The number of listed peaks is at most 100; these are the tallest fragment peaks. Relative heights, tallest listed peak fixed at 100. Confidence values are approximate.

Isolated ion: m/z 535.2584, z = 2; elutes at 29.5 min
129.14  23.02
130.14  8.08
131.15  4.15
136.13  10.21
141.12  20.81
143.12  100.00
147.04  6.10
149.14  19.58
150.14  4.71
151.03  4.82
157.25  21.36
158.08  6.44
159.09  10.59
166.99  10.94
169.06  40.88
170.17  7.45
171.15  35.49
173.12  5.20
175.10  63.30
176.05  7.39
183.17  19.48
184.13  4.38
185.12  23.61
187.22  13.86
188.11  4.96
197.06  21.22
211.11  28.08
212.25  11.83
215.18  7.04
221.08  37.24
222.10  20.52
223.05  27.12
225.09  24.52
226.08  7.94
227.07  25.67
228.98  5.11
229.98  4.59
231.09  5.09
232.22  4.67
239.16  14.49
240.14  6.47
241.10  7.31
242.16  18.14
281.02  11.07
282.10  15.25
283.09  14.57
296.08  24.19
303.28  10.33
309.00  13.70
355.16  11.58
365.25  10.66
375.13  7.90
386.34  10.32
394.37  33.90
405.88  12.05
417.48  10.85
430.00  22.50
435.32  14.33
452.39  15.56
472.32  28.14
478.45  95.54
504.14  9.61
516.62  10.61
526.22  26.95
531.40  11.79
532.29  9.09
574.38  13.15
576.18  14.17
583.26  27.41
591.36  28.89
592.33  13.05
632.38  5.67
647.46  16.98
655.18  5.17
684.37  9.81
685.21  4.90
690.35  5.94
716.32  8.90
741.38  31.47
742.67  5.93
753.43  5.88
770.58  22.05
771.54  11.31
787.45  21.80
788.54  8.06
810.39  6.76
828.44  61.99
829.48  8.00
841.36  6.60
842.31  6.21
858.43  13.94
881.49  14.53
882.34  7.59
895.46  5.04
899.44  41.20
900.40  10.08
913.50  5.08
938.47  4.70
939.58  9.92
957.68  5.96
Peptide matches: {"GLASGTMYNR": "99%"}
Modified residues: none
Elemental formula: C44H72N14O15S
Cleavages seen: 7 of 9
Protein: Acyl-CoA thioesterase (MSMEI_3723, I7G3N4)
Position in protein: 255-264
Organism: Mycolicibacterium smegmatis
Neutral mass: 1068.502 Da
Fragment assignments: 136.13 [immonium Y]; 143.12 [a2]; 171.15 [b2]; 175.10 [y1]; 242.16 [b3]; 386.34 [b5]; 452.39 [y3]; 526.22 [prec-H2O++]; 583.26 [y4]; 684.37 [y5]; 685.21 [y5 M+1]; 741.38 [y6]; 753.43 [a8]; 810.39 [y7-H2O]; 828.44 [y7]; 829.48 [y7 M+1]; 895.46 [b9]; 899.44 [y8]; 900.40 [y8 M+1]

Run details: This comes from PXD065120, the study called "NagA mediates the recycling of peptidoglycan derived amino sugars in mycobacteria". This sample is of Mycolicibacterium smegmatis origin. Recorded for this sample: material: whole cells; medium: Middlebrook 7H9; time: mid-exponential phase (OD600 0.8); genotype: wild type. Proteins were proteolysed with trypsin. Tandem mass spectra were obtained on Orbitrap Fusion. Fragment m/z values are accurate only to about 0.5.